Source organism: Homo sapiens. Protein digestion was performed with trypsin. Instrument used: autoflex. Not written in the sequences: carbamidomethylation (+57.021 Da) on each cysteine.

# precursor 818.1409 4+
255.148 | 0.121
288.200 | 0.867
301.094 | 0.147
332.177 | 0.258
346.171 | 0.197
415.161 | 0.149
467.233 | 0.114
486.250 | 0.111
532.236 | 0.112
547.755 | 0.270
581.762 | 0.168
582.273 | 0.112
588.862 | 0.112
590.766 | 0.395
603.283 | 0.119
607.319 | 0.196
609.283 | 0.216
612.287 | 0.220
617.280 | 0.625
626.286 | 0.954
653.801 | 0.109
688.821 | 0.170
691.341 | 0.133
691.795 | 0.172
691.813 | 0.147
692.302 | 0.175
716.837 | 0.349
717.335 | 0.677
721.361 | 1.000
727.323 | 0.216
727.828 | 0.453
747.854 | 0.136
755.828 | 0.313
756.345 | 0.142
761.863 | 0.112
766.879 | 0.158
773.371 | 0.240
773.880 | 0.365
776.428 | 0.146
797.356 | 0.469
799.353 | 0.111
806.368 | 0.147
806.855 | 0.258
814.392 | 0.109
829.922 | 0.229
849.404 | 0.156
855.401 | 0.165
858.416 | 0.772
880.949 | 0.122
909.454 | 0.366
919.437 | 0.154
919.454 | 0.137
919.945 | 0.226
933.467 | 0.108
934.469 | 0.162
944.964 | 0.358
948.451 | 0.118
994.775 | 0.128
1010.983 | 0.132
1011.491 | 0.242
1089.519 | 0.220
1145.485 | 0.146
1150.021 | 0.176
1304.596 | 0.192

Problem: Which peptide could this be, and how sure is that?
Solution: GRPGWHIECSAMAGTLLGASMDIHGGGFDLR (confidence 99%)

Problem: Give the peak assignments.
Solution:
288.200  y2+
346.171  b6++
467.233  b8++
486.250  y9++
581.762  b10-H2O++
590.766  b10++
607.319  y5+
609.283  y11++
617.280  b11-H2O++
626.286  b11++
691.341  b6+
691.813  b12++
716.837  y14++
721.361  y7+
727.323  b13++
755.828  b14++
773.371  y15++
797.356  b15-H2O++
806.368  b15++
829.922  y16++
858.416  y8+
919.437  b17++
919.945  b17++ isotope
933.467  b8+
994.775  b29+++
1150.021  b22++
1304.596  y12+

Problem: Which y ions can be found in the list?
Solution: y2, y5, y7, y8, y9, y11, y12, y14, y15 and y16.